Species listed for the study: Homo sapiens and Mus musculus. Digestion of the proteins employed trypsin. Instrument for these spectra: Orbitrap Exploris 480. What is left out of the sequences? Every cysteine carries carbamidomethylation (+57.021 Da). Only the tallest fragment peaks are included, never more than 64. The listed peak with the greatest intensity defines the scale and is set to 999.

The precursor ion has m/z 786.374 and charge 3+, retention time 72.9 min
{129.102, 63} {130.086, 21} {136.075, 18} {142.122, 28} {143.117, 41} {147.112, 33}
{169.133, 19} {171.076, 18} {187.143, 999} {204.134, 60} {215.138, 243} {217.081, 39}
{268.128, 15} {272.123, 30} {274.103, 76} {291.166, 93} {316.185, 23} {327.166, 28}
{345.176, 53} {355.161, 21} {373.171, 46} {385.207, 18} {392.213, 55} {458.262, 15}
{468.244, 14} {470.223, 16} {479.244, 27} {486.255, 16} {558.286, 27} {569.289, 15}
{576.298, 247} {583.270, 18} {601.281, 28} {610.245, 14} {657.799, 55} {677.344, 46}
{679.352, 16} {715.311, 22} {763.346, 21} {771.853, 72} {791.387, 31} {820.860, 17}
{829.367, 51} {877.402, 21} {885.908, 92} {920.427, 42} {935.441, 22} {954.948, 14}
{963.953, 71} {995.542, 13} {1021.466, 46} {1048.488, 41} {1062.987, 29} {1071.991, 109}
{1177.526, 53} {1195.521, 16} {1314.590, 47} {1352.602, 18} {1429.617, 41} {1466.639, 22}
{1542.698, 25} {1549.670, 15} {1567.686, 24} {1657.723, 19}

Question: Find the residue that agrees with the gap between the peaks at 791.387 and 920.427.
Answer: Peak-to-peak difference 129.040; matches glutamate (E), residue mass 129.043.

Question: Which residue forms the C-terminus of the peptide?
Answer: Lysine (K).

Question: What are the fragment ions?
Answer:
| m/z | ion |
|---|---|
| 147.112 | y1 |
| 204.134 | y2 |
| 291.166 | y3 |
| 392.213 | y4 |
| 479.244 | y5 |
| 576.298 | y6 |
| 677.344 | y7 |
| 791.387 | y8 |
| 920.427 | y9 |
| 1048.488 | y10 |
| 1177.526 | y11 |
| 1314.590 | y12 |
| 657.799 | y12 2+ |
| 1429.617 | y13 |
| 715.311 | y13 2+ |
| 1542.698 | y14 |
| 771.853 | y14 2+ |
| 1657.723 | y15 |
| 829.367 | y15 2+ |
| 885.908 | y16 2+ |
| 935.441 | y17 2+ |
| 963.953 | y18 2+ |
| 1021.466 | y19 2+ |
| 1071.991 | y20 2+ |
| 215.138 | b2 |
| 316.185 | b3 |
| 129.102 | y1-H2O |
| 130.086 | y1-NH3 |
| 558.286 | y6-H2O |
| 763.346 | y14-NH3 2+ |
| 820.860 | y15-NH3 2+ |
| 877.402 | y16-NH3 2+ |
| 954.948 | y18-H2O 2+ |
| 1062.987 | y20-H2O 2+ |
| 470.223 | b5-H2O |
| 569.289 | b6-H2O |
| 187.143 | a2 |
| 217.081 | TD internal |
| 272.123 | DGV internal |
| 274.103 | TDG internal |
| 373.171 | TDGV internal |
| 385.207 | DGVL internal |

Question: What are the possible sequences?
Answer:
1. TLTDGVLDIN(deam)HEQENTPSTSGK [almost certain]

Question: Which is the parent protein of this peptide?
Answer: Liprin-alpha-1 (PPFIA1, Q13136, Homo sapiens), residues 215 to 236.

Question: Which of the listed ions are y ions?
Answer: y1, y2, y3, y4, y5, y6, y7, y8, y9, y10, y11, y12, y13, y14, y15, y16, y17, y18, y19 and y20.

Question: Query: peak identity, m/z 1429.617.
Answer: m/z 1429.617 is due to y13, that is, the last 13 residues (NHEQENTPSTSGK), charge 1+.